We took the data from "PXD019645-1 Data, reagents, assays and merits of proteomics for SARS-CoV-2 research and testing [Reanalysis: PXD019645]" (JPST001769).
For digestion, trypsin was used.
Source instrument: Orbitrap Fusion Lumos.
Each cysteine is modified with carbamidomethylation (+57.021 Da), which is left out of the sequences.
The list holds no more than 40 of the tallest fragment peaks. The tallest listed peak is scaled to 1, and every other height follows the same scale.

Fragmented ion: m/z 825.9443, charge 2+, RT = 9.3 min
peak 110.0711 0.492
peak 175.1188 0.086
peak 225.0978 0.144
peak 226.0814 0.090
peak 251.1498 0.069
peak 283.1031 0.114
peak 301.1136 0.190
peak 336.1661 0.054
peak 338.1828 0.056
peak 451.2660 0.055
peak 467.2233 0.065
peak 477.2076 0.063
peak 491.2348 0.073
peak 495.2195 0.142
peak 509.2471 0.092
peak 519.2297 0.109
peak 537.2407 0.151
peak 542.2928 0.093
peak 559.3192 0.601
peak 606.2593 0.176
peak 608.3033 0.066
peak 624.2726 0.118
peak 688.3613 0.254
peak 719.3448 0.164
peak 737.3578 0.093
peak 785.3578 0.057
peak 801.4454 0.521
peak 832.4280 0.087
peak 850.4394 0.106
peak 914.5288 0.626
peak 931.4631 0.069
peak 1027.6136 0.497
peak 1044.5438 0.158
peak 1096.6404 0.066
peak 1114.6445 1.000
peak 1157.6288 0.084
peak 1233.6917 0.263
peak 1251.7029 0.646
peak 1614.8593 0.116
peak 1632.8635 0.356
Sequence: ENGVHSLIIEPVTSR (prob. 0.99)
Modified residues: none; Explained intensity: 83%; Bonds covered: 9 of 14; Measured neutral mass: 1649.874 Da; Order not fixed by the main ion series: E1-G3, P11-S14
Assignments:
peak 110.0711 0.492 imm. H
peak 175.1188 0.086 y1
peak 225.0978 0.144 int HS
peak 226.0814 0.090 b2-H2O
peak 251.1498 0.069 ?
peak 283.1031 0.114 b3-H2O
peak 301.1136 0.190 b3
peak 336.1661 0.054 ?
peak 338.1828 0.056 int HSL
peak 451.2660 0.055 int HSLI
peak 467.2233 0.065 ?
peak 477.2076 0.063 ?
peak 491.2348 0.073 ?
peak 495.2195 0.142 ?
peak 509.2471 0.092 a5
peak 519.2297 0.109 b5-H2O
peak 537.2407 0.151 b5
peak 542.2928 0.093 y5-NH3
peak 559.3192 0.601 y5
peak 606.2593 0.176 b6-H2O
peak 608.3033 0.066 ?
peak 624.2726 0.118 b6
peak 688.3613 0.254 y6
peak 719.3448 0.164 b7-H2O
peak 737.3578 0.093 b7
peak 785.3578 0.057 ?
peak 801.4454 0.521 y7
peak 832.4280 0.087 b8-H2O
peak 850.4394 0.106 b8
peak 914.5288 0.626 y8
peak 931.4631 0.069 ?
peak 1027.6136 0.497 y9
peak 1044.5438 0.158 ?
peak 1096.6404 0.066 y10-H2O
peak 1114.6445 1.000 y10
peak 1157.6288 0.084 ?
peak 1233.6917 0.263 y11-H2O
peak 1251.7029 0.646 y11
peak 1614.8593 0.116 ?
peak 1632.8635 0.356 ?